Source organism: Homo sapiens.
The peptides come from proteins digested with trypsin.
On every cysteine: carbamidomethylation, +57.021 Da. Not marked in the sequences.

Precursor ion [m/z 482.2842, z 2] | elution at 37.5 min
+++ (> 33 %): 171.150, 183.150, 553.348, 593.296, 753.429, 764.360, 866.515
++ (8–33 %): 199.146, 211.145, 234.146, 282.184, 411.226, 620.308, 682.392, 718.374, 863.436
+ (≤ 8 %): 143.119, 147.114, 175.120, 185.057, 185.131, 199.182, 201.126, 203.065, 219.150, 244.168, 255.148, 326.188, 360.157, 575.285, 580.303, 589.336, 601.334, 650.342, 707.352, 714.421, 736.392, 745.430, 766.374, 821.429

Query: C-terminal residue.
Arginine, written R.

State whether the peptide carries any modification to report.
No reportable modification.

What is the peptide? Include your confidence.
PLAEPLAPR - near certain, 99%

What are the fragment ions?
175.120 y1, 183.150 a2, 185.131 internal LA, 211.145 b2, 255.148 y2-NH3, 282.184 b3, 326.188 y3-NH3, 411.226 b4, 553.348 y5, 682.392 y6, 753.429 y7, 866.515 y8

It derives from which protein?
Beta-1,3-N-acetylglucosaminyltransferase lunatic fringe (LFNG, Q8NES3), residues 105 to 113.

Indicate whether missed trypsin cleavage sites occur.
It has none.

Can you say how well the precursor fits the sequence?
The calculated value is m/z 482.2847, and the resulting error is -1.1 ppm.